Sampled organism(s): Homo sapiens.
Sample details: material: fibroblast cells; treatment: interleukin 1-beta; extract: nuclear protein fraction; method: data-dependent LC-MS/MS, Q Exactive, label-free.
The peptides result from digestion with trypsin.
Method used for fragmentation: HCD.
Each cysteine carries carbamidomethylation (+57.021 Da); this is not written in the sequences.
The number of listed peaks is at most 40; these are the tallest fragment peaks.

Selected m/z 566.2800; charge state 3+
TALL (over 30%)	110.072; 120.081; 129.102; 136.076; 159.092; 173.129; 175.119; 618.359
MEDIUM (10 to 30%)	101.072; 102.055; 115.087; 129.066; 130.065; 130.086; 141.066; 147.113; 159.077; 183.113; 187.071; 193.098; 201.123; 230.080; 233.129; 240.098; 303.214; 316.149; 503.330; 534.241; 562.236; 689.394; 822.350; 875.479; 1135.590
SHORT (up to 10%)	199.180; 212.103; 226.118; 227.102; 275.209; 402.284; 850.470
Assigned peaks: {"immonium Q": 101.072, "immonium H": 110.072, "immonium Y": 136.076, "internal-AD-CO": 159.077, "immonium W": 159.092, "internal-TV-CO": 173.129, "y1": 175.119, "internal-TV-H2O": 183.113, "internal-AD": 187.071, "internal-TV": 201.123, "a2": 212.103, "b2": 240.098, "y2": 303.214, "internal-DTV": 316.149, "y3": 402.284, "y4": 503.330, "a5": 534.241, "b5": 562.236, "y5": 618.359, "y6": 689.394, "b7": 822.350, "y7": 875.479, "y9": 1135.590}
Rank 1: [Gln->pyro-Glu]-QQANHPYWADTVKR (prob. 0.99)
Modified residues: cyclisation to pyroglutamate on the N-terminus | Formula: C76H109N23O22 | Precursor mass error: +3.8 ppm | Bonds covered: 9 of 13 | Protein match: DNA topoisomerase 3-beta-1 (TOP3B, O95985) | Location: 356-369 | Taxon: Homo sapiens